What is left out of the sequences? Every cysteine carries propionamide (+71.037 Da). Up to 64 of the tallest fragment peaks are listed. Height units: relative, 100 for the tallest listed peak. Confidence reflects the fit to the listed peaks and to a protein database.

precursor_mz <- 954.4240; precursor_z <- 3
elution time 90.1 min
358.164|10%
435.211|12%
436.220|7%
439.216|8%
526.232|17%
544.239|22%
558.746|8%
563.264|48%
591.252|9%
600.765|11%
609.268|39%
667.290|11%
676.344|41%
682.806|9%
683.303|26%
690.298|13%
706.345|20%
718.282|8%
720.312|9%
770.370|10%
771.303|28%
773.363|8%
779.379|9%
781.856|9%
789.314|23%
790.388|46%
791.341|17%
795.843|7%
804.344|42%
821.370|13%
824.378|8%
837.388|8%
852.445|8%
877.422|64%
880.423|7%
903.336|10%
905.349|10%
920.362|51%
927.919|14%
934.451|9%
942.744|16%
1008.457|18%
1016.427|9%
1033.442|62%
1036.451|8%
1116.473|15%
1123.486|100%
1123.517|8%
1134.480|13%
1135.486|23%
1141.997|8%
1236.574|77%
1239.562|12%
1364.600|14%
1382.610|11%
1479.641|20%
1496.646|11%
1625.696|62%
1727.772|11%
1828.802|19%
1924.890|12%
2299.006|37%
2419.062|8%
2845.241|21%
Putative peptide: EAQNTCAMLTTFNEIDMSNIQEMR - 98%
PTMs: only the fixed ones
Molecular formula: C116H189N33O43S4
Theoretical neutral mass: 2860.2500 Da
Precursor error: +0.1 ppm
Matched intensity: 69%
Bond coverage: 16 of 23
Observed mass: 2860.250 Da
Order not shown by the fragments: E1-N4, T11-F12, Q21-R24
What each peak is: y4 = 563.264; y5 = 676.344; y6 = 790.388; y7 = 877.422; y7^2 = 439.216; y8 = 1008.457; y9 = 1123.486; y10 = 1236.574; y11^2 = 683.303; y12 = 1479.641; y14 = 1727.772; y15 = 1828.802; y20 = 2419.062; b5 = 544.239; b6 = 718.282; b7 = 789.314; b8 = 920.362; b9 = 1033.442; b10 = 1134.480; b12 = 1382.610; b13 = 1496.646; b14 = 1625.696; b20 = 2299.006; y6-17 = 773.363; y16-17 = 1924.890; b5-18 = 526.232; b7-18 = 771.303; b8-17 = 903.336; b9-17 = 1016.427; b10-18 = 1116.473; b12-18 = 1364.600; int EID = 358.164

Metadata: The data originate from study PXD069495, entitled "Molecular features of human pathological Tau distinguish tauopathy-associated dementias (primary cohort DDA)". Material from Homo sapiens was analysed. Sample details: material: cerebral cortex; clinical group: chronic traumatic encephalopathy; extract: sarkosyl-insoluble fraction. The proteins were cleaved with trypsin. Instrument used: timsTOF Pro.